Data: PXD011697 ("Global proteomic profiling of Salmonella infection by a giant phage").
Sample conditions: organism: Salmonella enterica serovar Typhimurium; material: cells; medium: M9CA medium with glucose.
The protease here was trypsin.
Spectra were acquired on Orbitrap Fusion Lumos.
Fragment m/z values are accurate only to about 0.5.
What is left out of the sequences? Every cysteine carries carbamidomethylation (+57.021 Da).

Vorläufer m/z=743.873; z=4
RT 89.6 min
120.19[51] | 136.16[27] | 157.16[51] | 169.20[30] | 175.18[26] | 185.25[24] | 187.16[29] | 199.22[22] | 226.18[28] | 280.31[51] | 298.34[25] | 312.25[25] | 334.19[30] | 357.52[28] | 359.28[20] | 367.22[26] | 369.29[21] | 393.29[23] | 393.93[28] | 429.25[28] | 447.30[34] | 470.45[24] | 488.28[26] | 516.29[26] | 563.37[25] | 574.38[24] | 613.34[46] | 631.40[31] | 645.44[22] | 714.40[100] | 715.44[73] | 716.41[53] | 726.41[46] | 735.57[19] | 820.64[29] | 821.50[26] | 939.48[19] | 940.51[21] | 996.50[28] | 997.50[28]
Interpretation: AIPTVYLFQNGQPVDGFEGPQPEEAIR - 0.90
Mods: none
Chemical formula: C135H202N34O42
Bonds covered: 9 of 26
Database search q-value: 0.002
Measured neutral mass: 2971.463 Da
Ion assignments: 120.19 (immonium F), 136.16 (immonium Y), 157.16 (a2), 175.18 (y1), 185.25 (b2), 359.28 (y3), 470.45 (y8++ or y4-H2O), 488.28 (y4), 563.37 (y10++), 645.44 (b6), 714.40 (y6), 939.48 (y8), 996.50 (y9)